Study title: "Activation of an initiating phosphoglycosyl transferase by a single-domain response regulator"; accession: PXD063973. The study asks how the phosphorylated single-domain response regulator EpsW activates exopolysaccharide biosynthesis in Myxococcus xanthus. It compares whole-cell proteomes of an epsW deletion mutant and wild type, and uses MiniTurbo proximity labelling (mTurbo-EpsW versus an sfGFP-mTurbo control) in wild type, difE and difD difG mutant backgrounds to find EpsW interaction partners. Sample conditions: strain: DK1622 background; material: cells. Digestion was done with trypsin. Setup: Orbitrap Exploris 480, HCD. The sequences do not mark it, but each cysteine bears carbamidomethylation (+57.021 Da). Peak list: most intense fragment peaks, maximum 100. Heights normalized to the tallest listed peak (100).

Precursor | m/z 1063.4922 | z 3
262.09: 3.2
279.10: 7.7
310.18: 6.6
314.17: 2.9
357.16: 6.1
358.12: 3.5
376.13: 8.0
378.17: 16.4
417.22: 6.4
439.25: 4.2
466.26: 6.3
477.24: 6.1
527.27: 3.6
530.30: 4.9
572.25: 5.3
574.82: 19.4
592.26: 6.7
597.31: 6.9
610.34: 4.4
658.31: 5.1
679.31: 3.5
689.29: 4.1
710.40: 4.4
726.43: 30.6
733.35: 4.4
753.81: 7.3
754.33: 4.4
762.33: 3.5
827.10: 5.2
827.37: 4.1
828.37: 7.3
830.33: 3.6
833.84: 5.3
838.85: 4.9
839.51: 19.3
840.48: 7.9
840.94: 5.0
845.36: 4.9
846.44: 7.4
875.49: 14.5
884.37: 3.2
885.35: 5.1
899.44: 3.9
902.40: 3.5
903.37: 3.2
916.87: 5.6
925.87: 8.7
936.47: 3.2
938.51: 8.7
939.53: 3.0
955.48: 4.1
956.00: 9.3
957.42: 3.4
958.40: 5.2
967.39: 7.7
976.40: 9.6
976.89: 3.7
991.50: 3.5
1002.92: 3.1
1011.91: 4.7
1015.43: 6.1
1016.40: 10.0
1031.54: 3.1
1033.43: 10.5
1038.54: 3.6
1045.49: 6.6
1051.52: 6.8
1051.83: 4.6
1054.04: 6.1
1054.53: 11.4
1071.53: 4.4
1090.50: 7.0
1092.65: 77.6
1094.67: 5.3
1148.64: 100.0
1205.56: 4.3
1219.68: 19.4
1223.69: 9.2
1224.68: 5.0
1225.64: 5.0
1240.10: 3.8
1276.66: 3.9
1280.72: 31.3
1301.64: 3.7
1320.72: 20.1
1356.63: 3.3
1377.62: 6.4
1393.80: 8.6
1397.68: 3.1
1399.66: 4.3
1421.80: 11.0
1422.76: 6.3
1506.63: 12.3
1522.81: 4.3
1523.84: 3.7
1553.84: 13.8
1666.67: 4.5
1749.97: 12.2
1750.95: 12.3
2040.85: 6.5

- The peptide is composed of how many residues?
  29 residues long.

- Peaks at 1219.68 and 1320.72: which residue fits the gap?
  Gap of 101.04 observed, consistent with residue mass 101.05 for threonine (T).

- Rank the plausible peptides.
  YDVVDSPKDAN[Deamidated]GDECTTTAPLVELMGVYK
Confidence: 95%

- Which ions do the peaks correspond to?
  279.10: b_2
310.18: y_2
314.17: internal DVV
378.17: b_3
439.25: internal PLVE
466.26: y_4
477.24: b_4
574.82: y_10^2
592.26: b_5
597.31: y_5
610.34: y_11^2
679.31: b_6
689.29: b_13^2
710.40: y_6
753.81: b_14^2
833.84: b_15^2
884.37: b_16^2
925.87: b_17-18^2
938.51: y_8
976.40: b_18-18^2
976.89: b_18-17^2
1011.91: b_19-18^2
1090.50: b_10
1148.64: y_10
1219.68: y_11
1320.72: y_12
1356.63: y_25^2
1506.63: b_14
1522.81: y_14
1666.67: b_15
2040.85: b_19

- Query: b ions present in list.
  b2, b3, b4, b5, b6, b10, b13, b14, b15, b16 and b19.

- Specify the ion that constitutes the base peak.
  Identity of m/z 1148.64: y_10 - the last 10 residues (PLVELMGVYK), charge 1+.